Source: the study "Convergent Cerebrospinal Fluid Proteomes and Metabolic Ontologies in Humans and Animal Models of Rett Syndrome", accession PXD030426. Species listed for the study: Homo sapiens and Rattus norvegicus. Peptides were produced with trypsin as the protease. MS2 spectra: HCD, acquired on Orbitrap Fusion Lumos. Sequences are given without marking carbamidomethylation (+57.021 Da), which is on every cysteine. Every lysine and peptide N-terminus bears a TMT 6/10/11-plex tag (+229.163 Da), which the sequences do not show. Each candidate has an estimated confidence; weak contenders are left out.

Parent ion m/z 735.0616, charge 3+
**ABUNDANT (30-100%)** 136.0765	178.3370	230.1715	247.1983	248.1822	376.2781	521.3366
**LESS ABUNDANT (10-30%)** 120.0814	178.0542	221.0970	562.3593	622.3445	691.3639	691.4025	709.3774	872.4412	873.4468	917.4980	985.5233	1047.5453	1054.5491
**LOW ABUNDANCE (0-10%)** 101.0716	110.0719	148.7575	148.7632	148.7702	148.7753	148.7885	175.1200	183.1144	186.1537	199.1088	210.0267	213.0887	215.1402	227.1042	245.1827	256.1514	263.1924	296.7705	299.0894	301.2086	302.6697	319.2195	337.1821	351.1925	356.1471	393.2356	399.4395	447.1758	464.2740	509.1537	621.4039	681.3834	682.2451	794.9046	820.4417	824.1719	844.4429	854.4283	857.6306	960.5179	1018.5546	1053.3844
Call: YAASSYLSLTPEQ(+0.98)WK
Certainty: confident
Formula: C97[13C]8H157N19[15N]2O30
Theoretical neutral mass: 2202.1614 Da
Mass error: +0.7 ppm
Explained intensity: 43%
Fragment assignments:
tag ion: 230.1715
y1: 376.2781
imm Y: 136.0765
b5: 709.3774
b5-H2O: 691.3639
y5: 917.4980
y2: 562.3593
b8-H2O: 1054.5491
y3: 691.4025
b7: 985.5233
b4: 622.3445
b6 iso1: 873.4468
b6: 872.4412
b1: 393.2356
a6: 844.4429
b6-H2O: 854.4283
y4: 820.4417
a5: 681.3834
b2: 464.2740
int. PEQ(+0.98): 356.1471
y6: 1018.5546